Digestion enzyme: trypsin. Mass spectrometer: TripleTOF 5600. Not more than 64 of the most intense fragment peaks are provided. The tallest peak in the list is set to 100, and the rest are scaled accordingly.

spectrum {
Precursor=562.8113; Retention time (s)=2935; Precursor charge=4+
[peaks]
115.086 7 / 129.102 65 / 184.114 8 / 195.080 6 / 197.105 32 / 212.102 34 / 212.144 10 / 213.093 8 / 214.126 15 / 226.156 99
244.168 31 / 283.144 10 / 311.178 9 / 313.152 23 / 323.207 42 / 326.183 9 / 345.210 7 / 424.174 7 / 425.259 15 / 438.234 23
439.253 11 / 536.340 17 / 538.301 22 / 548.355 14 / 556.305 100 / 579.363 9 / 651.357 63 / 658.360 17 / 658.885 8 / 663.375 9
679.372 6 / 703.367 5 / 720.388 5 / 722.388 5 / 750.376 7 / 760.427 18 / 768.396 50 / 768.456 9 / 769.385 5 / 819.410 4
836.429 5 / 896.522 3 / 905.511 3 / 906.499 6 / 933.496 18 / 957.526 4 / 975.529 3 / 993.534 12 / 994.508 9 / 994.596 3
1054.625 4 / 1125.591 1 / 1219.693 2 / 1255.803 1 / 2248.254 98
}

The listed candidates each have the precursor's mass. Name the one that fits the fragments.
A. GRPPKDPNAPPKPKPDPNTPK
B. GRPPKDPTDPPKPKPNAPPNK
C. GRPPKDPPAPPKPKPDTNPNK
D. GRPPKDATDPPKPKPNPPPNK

Best fit: A
Matched b and y ion counts: 13 for A, 6 for B, 6 for C and 8 for D.

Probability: 0.99
Interpreted peaks:
- y1-H2O, 129.102
- b2-NH3, 197.105
- int PN, 212.102
- b2, 214.126
- y2-H2O, 226.156
- y2, 244.168
- b3, 311.178
- int PNT, 313.152
- int PPK, 323.207
- b6++, 326.183
- y3, 345.210
- int PPKD, 438.234
- y12+++, 439.253
- b5, 536.340
- y5-H2O, 538.301
- int PPKPK, 548.355
- y5, 556.305
- b6, 651.357
- y12++, 658.360
- y7-H2O, 750.376
- y7, 768.396
- b9, 933.496
- y9-H2O, 975.529
- y9, 993.534
- b19-NH3++, 994.508